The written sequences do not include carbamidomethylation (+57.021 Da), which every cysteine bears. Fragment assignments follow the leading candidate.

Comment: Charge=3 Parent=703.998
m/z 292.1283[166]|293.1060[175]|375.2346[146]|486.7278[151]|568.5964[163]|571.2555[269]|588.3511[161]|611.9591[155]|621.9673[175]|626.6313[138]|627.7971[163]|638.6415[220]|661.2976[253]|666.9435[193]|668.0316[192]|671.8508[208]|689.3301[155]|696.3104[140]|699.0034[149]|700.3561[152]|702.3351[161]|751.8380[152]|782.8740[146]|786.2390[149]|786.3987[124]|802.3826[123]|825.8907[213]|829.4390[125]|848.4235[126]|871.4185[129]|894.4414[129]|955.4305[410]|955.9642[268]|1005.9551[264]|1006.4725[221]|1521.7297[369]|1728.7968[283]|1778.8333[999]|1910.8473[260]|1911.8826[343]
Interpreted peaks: 292.1283 = y2-H2O+ | 571.2555 = b5-H2O+ | 696.3104 = y12-NH3++ | 702.3351 = b6+ | 782.8740 = b14++ | 955.4305 = y16++ | 955.9642 = b17-H2O++ | 1005.9551 = y17++ | 1521.7297 = y13+ | 1778.8333 = y15+ | 1911.8826 = b17-NH3+
Possible peptides:
1. VTMEQLATVHHEMGHVQY, 70%

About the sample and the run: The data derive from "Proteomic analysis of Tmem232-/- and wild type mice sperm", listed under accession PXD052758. In terms of species, the sample is from Mus musculus. Sample conditions: material: sperm from caudal epididymis; time: 8 weeks old; multiplexed genotypes: Tmem232 knockout and wild type. Digestion was done with trypsin. MS/MS acquired on timsTOF Pro. Processing: isotope clusters collapsed and converted to charge 1; other peaks left as measured.